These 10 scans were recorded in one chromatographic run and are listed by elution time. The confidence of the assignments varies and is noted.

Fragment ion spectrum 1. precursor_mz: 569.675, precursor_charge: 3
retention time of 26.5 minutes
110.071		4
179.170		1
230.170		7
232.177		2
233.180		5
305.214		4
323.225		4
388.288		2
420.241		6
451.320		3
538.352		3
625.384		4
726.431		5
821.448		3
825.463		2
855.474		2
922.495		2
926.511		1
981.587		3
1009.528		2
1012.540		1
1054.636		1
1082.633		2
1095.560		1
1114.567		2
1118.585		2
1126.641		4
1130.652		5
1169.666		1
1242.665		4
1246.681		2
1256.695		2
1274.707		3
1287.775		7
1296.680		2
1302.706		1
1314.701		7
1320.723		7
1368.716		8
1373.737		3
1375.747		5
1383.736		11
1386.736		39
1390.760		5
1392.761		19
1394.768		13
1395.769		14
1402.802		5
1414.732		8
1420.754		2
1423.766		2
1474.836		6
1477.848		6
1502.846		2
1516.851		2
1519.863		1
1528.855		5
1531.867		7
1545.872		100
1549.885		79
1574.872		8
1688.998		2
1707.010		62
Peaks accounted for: 305.214 is whole tag, 420.241 is b1+, 451.320 is y1+, 538.352 is y2+, 625.384 is y3+, 726.431 is y4+, 855.474 is y5+, 981.587 is b3+, 1054.636 is a4+, 1082.633 is b4+, 1169.666 is b5+, 1256.695 is b6+, 1287.775 is y6+, 1707.010 is precursor+
Plausible peptides: {"(+304.21)-N(+0.98)K(+304.21)ETSSK(+304.21)": "90%"}
Modified residues: a TMTpro tag on the N-terminus, deamidation on N1, a TMTpro tag on K2 and a TMTpro tag on K7
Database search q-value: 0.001
From protein: Breast carcinoma-amplified sequence 1 homolog (Bcas1, Q3ZB98)
Location: 495-501
Organism: Rattus norvegicus
Order not shown by the fragments: none

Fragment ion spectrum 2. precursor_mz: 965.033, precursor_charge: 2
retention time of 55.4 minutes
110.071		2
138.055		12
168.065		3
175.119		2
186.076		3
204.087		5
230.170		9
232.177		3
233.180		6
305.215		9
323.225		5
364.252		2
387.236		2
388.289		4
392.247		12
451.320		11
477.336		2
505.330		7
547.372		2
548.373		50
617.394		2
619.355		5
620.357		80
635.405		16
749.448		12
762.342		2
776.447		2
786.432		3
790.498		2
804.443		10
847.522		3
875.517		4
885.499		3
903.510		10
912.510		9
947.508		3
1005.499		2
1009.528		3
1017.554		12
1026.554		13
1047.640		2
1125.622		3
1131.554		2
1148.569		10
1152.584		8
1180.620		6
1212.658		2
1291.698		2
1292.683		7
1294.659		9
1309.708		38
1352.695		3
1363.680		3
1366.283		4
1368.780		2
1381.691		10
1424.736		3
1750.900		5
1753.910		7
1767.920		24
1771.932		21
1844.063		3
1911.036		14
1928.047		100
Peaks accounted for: 305.215 is whole tag, 364.252 is a1+, 392.247 is b1+, 451.320 is y1+, 477.336 is a2+, 505.330 is b2+, 548.373 is y2+, 617.394 is y3-H2O+, 620.357 is b3+, 635.405 is y3+, 749.448 is y4+, 776.447 is a5+, 786.432 is b5-H2O+, 804.443 is b5+, 875.517 is a6+, 885.499 is b6-H2O+, 903.510 is b6+, 912.510 is y5+, 1009.528 is y6-NH3+, 1017.554 is b7+, 1026.554 is y6+, 1125.622 is y7+, 1180.620 is b8+, 1212.658 is y8+, 1291.698 is y9-H2O+, 1292.683 is y9-NH3+, 1294.659 is b9+, 1309.708 is y9+, 1363.680 is b10-H2O+, 1381.691 is b10+, 1424.736 is y10+
Plausible peptides: {"(+304.21)-SLDPSVNYNSPK(+304.21)": "99%"}
Modified residues: a TMTpro tag on the N-terminus and a TMTpro tag on K12
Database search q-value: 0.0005
From protein: Disks large-associated protein 2 (Dlgap2, P97837)
Location: 499-510
Organism: Rattus norvegicus
Order not shown by the fragments: none

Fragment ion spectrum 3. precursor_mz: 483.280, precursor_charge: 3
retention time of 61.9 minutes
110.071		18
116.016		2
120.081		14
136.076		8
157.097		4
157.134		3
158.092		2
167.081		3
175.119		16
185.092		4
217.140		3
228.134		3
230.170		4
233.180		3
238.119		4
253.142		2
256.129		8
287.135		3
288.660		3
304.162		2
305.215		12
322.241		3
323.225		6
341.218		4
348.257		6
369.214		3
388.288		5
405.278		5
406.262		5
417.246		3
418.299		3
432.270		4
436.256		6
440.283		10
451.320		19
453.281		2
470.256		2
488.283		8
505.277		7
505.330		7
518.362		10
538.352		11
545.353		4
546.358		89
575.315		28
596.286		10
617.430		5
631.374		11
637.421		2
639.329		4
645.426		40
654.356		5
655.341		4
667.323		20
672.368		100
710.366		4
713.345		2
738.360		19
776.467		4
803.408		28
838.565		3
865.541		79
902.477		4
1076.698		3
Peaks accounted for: 157.097 is int(PS-CO), 158.092 is y1-NH3+, 167.081 is int(PS-H2O), 175.119 is y1+, 185.092 is int(PS), 238.119 is int(PSA-H2O), 256.129 is int(PSA), 287.135 is y2-NH3+, 304.162 is y2+, 305.215 is whole tag, 369.214 is int(PSAI), 405.278 is a1+, 417.246 is y3+, 488.283 is y4+, 518.362 is a2+, 546.358 is b2+, 575.315 is y5+, 617.430 is a3+, 645.426 is b3+, 654.356 is y6-H2O+, 655.341 is y6-NH3+, 672.368 is y6+, 776.467 is b4+, 803.408 is y7+, 902.477 is y8+
Plausible peptides: {"(+304.21)-QIVMPSAIER": "99%"}
Modified residues: a TMTpro tag on the N-terminus
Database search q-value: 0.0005
From protein: ubiquitinyl hydrolase 1 (Usp9x, A0A0G2K2C7)
Location: 1985-1994
Organism: Rattus norvegicus
Order not shown by the fragments: Q1-I2

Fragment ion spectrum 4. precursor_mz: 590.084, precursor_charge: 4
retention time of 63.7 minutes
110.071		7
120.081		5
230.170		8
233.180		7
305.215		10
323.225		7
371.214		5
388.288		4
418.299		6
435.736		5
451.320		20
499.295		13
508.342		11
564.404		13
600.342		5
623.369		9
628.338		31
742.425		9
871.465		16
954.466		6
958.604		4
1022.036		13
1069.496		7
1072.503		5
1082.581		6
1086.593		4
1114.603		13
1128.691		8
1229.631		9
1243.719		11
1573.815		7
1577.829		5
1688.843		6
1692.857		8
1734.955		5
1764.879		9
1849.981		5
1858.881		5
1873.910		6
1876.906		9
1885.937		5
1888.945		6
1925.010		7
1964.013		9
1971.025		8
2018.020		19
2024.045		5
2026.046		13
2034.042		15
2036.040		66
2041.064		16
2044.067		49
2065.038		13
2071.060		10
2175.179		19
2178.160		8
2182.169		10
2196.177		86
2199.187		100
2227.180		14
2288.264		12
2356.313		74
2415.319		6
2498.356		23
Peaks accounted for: 305.215 is whole tag, 418.299 is b1+, 451.320 is y1+, 508.342 is y2+, 623.369 is y3+, 1114.603 is y7+, 1128.691 is b4+, 1229.631 is y8+, 1243.719 is b5+, 1734.955 is b9+, 1849.981 is b10+
Plausible peptides: {"(+304.21)-LYK(+304.21)DDQLLDDGK(+304.21) and a sodium ion in place of a proton (+21.982 Da), position not fixed by the fragments": "40%", "none of these": "60%"}

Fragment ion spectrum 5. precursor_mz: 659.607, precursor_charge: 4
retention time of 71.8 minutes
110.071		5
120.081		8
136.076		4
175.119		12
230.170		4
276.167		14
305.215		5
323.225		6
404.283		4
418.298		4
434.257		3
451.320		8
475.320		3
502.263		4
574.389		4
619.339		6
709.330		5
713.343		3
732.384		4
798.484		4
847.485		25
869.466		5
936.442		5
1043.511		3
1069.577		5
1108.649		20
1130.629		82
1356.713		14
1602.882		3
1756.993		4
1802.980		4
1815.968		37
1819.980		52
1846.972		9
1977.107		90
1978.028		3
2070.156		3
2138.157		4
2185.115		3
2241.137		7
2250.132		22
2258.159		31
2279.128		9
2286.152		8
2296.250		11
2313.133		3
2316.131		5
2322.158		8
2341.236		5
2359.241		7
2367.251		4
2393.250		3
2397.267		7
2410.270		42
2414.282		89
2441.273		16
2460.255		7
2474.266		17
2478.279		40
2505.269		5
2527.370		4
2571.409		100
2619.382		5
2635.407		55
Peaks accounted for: 175.119 is y1+, 276.167 is y2+, 305.215 is whole tag, 434.257 is b1+, 619.339 is b3+, 936.442 is b6+, 1108.649 is y7-H2O+, 1756.993 is y13+, 2138.157 is y17-CH4SO+, 2185.115 is y17-NH3+, 2296.250 is b16-CH4SO+, 2635.407 is precursor+
Plausible peptides: {"(+304.21)-EANMEGIVTIM(+15.99)GLK(+304.21)PETR with a sodium ion in place of a proton (+21.982 Da) (unlocalised)": "35%", "none of these": "65%"}

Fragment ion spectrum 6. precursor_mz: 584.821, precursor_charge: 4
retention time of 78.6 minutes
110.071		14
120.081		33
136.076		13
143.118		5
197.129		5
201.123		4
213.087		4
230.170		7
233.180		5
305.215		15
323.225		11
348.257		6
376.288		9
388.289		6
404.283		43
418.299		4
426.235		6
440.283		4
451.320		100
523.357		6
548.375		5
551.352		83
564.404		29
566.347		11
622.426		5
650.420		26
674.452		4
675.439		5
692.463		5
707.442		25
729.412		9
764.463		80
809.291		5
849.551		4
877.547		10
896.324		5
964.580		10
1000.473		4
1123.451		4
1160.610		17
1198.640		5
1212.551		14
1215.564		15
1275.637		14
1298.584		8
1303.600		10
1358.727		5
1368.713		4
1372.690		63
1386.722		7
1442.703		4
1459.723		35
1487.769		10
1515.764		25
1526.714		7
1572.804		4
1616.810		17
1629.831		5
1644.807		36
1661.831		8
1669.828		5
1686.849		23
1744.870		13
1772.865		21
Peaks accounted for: 120.081 is F immonium, 201.123 is int(LS), 305.215 is whole tag, 376.288 is a1+, 404.283 is b1+, 451.320 is y1+, 523.357 is a2+, 551.352 is b2+, 564.404 is y2+, 622.426 is a3+, 650.420 is b3+, 674.452 is y3-H2O+, 675.439 is y3-NH3+, 692.463 is y3+, 707.442 is b4+, 764.463 is b5+, 849.551 is a6+, 877.547 is b6+, 964.580 is b7+, 1198.640 is b9+, 1275.637 is y8+, 1358.727 is a11+, 1368.713 is b11-H2O+, 1372.690 is y9+, 1386.722 is b11+, 1442.703 is y10-NH3+, 1459.723 is y10+, 1487.769 is a12+, 1515.764 is b12+, 1572.804 is y11+, 1616.810 is a13+, 1629.831 is y12+, 1644.807 is b13+, 1669.828 is y13-NH3+, 1686.849 is y13+, 1744.870 is a14+, 1772.865 is b14+
Plausible peptides: {"(+304.21)-VFVGGLSPDTSEEQIK(+304.21) with a sodium ion in place of a proton (+21.982 Da) (unlocalised)": "90%"}

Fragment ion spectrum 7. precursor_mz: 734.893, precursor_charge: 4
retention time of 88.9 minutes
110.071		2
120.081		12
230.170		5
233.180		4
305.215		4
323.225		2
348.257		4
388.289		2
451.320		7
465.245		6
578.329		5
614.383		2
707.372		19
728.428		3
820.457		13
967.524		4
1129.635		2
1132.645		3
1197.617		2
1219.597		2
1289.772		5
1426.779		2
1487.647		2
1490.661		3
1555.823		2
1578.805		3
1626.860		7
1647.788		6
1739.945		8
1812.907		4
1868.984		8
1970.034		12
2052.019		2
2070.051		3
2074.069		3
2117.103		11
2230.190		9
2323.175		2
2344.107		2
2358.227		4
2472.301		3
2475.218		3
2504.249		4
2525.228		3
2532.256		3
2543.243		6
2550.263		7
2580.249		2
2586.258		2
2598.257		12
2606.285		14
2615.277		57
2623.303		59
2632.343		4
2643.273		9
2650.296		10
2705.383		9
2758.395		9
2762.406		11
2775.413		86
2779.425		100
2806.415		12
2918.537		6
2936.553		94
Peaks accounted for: 120.081 is F immonium, 305.215 is whole tag, 451.320 is y1+, 465.245 is b1+, 578.329 is b2+, 614.383 is y2+, 707.372 is b3+, 728.428 is y3+, 820.457 is b4+, 967.524 is b5+, 1197.617 is b7+, 1289.772 is y5+, 1555.823 is y7+, 1626.860 is y8+, 1647.788 is b11+, 1739.945 is y9+, 1868.984 is y10+, 1970.034 is y11+, 2117.103 is y12+, 2230.190 is y13+, 2323.175 is b14+, 2472.301 is y15+, 2936.553 is precursor+
Plausible peptides: {"(+304.21)-C(+57.02)LELFTELAEDK(+304.21)ENYK(+304.21) plus a sodium ion in place of a proton (+21.982 Da), site not determined": "90%"}

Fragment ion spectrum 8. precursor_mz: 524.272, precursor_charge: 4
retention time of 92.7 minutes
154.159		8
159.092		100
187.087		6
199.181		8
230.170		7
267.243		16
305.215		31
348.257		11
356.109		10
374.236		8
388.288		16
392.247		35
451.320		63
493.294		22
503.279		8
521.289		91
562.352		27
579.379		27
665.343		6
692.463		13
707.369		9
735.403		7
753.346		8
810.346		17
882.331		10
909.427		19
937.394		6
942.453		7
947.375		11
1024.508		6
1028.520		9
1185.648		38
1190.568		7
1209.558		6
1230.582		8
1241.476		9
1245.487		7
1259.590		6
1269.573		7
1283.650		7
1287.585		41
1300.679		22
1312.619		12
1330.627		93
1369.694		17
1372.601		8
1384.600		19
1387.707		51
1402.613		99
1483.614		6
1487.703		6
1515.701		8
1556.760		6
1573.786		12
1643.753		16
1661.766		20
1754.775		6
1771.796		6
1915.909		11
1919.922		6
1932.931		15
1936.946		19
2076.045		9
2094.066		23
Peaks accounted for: 159.092 is W immonium, 305.215 is whole tag, 392.247 is b1+, 451.320 is y1+, 493.294 is a2+, 503.279 is b2-H2O+, 521.289 is b2+, 562.352 is y2-NH3+, 579.379 is y2+, 692.463 is y3+, 707.369 is b3+, 909.427 is b5+, 942.453 is y5-NH3+, 1185.648 is y7+, 1283.650 is y8-NH3+, 1300.679 is y8+, 1369.694 is y9-H2O+, 1384.600 is b9-H2O+, 1387.707 is y9+, 1402.613 is b9+, 1487.703 is a10+, 1515.701 is b10+, 1556.760 is y10-NH3+, 1573.786 is y10+, 1643.753 is b11+, 2094.066 is precursor+
Plausible peptides: {"(+304.21)-SEWSDLLNDLQK(+304.21) with a calcium ion in place of two protons (+37.947 Da) (unlocalised)": "90%"}
From protein: ATP-dependent 6-phosphofructokinase, muscle type (Pfkm, P47858)
Location: 130-141
Organism: Rattus norvegicus

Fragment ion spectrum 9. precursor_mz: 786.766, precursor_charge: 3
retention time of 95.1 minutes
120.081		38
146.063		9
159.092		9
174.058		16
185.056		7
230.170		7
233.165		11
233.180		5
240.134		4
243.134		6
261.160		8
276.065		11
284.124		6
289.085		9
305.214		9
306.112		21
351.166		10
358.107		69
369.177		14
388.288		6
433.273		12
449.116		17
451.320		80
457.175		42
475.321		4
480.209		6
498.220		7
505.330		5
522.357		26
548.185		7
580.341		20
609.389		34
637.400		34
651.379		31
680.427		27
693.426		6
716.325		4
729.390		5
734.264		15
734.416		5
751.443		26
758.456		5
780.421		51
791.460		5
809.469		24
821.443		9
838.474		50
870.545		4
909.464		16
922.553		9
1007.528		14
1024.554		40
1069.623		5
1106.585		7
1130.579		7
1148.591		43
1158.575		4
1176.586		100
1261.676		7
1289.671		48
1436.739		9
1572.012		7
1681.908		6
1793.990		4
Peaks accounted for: 120.081 is F immonium, 233.165 is int(LF-CO), 243.134 is int(LE), 261.160 is int(LF), 305.214 is whole tag, 433.273 is b1+, 451.320 is y1+, 505.330 is y2-NH3+, 522.357 is y2+, 580.341 is b2+, 609.389 is y3+, 651.379 is b3+, 680.427 is y4+, 780.421 is b4+, 791.460 is y5-H2O+, 809.469 is y5+, 909.464 is b5+, 922.553 is y6+, 1069.623 is y7+, 1148.591 is a8+, 1158.575 is b8-H2O+, 1176.586 is b8+, 1261.676 is a9+, 1289.671 is b9+, 1436.739 is b10+
Plausible peptides: {"(+304.21)-QFAEEN(-17.03)GLLFLEASAK(+304.21)": "70%", "none of these": "30%"}

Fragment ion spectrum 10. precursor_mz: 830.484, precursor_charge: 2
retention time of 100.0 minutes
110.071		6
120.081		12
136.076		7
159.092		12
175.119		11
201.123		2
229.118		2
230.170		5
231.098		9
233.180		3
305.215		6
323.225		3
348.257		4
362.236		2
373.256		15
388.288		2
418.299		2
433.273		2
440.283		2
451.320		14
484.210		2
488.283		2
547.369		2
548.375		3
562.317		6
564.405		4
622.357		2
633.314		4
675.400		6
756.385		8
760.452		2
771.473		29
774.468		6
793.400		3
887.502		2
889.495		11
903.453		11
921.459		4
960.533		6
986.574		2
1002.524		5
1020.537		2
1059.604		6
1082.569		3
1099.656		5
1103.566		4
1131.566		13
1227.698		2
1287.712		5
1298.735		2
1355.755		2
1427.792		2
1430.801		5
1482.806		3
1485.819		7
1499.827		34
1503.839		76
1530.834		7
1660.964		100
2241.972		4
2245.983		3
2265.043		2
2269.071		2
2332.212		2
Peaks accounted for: 175.119 is y1+, 305.215 is whole tag, 362.236 is b1+, 373.256 is y3+, 433.273 is b2+, 488.283 is y4+, 562.317 is b3+, 675.400 is b4+, 771.473 is y7+, 774.468 is b5+, 889.495 is b6+, 960.533 is b7+, 1059.604 is b8+, 1227.698 is y11+, 1287.712 is b10+, 1298.735 is y12+
Plausible peptides: {"(+304.21)-GAELVDAVLDVVR": "99%"}
Modified residues: a TMTpro tag on the N-terminus
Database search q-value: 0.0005
From protein: Tubulin beta chain (Tubb4a, A6KQR9)
Location: 109-121
Organism: Rattus norvegicus
Order not shown by the fragments: none

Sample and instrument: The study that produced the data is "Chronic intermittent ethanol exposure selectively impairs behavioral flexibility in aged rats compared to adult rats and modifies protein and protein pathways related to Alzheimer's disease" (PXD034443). The analysed material came from Rattus norvegicus. Sample conditions: material: hippocampus; time: aged (70 weeks old at start); tmt mix: ethanol gavage and water gavage rats; fraction: 4. enzyme=trypsin. For these measurements the instrument was Q Exactive HF.